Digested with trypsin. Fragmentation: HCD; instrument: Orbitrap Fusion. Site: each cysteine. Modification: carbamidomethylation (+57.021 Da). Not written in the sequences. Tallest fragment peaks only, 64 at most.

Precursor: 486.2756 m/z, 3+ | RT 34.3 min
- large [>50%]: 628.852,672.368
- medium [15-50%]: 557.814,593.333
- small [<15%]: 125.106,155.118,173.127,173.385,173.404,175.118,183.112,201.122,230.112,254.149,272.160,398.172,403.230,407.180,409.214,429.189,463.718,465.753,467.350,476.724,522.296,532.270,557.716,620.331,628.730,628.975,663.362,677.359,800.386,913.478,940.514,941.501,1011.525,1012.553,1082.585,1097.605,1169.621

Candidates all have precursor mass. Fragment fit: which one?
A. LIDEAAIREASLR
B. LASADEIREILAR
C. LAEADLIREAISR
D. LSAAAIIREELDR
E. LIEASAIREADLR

Option D, LSAAAIIREELDR.

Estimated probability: 0.99
Fragment assignments:
m/z 173.127: a(2)
m/z 175.118: y(1)
m/z 183.112: b(2)-H2O
m/z 201.122: b(2)
m/z 230.112: internal SAA
m/z 254.149: b(3)-H2O
m/z 272.160: b(3)
m/z 403.230: y(3)
m/z 409.214: y(6)(2+)
m/z 465.753: y(7)(2+)
m/z 522.296: y(8)(2+)
m/z 532.270: y(4)
m/z 557.814: y(9)(2+)
m/z 593.333: y(10)(2+)
m/z 628.852: y(11)(2+)
m/z 663.362: y(12)-H2O(2+)
m/z 672.368: y(12)(2+)
m/z 800.386: y(6)-NH3
m/z 913.478: y(7)-NH3